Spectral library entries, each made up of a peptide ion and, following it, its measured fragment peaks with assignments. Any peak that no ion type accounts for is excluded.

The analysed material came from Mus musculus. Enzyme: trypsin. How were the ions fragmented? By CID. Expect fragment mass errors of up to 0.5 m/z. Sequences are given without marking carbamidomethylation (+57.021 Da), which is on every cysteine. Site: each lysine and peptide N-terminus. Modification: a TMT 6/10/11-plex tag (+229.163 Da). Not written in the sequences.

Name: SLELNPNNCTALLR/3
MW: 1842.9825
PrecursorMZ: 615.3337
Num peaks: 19
288.24 6 y2
401.27 5 y3
499.31 4 b7^2+
521.26 22 y9-17^2+ or y9-18^2+
529.84 100 y9^2+
556.22 10 b8^2+ or y5-17
559.25 7 b3
573.26 8 y5
586.91 9 y10^2+
609.51 49 precursor-18^3+
636.31 6 b9^2+
672.42 8 b4
713.31 8 b11-18^2+
778.74 10 b12^2+
786.37 57 b5
787.50 6 b5 iso1
835.49 9 b13^2+
847.34 10 y7
1058.38 9 y9
Confidence: confident, 99%